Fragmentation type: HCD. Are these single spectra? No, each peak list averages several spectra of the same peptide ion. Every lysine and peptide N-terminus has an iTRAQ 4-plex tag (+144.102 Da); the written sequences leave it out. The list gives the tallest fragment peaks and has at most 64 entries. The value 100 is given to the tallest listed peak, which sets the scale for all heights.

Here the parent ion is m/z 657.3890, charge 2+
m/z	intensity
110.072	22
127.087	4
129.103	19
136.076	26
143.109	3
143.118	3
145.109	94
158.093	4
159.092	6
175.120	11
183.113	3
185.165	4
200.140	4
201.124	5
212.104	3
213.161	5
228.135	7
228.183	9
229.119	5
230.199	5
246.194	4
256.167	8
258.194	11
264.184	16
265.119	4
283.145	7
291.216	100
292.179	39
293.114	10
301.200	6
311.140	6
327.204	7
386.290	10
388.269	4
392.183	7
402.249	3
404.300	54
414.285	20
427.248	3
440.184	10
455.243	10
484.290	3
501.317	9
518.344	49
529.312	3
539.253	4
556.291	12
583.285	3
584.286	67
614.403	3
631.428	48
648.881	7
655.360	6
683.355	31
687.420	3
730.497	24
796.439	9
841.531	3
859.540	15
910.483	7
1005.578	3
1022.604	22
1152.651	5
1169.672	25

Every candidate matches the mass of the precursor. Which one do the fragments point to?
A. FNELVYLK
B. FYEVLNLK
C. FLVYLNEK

B; FYEVLNLK. Matched b and y ions: 5 for A, 13 for B and 3 for C.

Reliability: 99%
Fragment matches:
136.08	Imm-Y
145.11	intact tag
185.17	internal-VL-28
200.14	internal-LN-28
201.12	internal-EV-28
213.16	internal-VL
228.14	internal-LN
229.12	internal-EV
264.18	a1
265.12	internal-YE-28
291.22	y1
292.18	b1
293.11	internal-YE
327.20	internal-VLN
386.29	y2-18
392.18	internal-YEV
404.30	y2
427.25	a2
455.24	b2
501.32	y3-17
518.34	y3
556.29	a3
584.29	b3
614.40	y4-17
631.43	y4
648.88	precursor-17^2
655.36	a4
683.36	b4
730.50	y5
796.44	b5
841.53	y6-18
859.54	y6
910.48	b6
1022.60	y7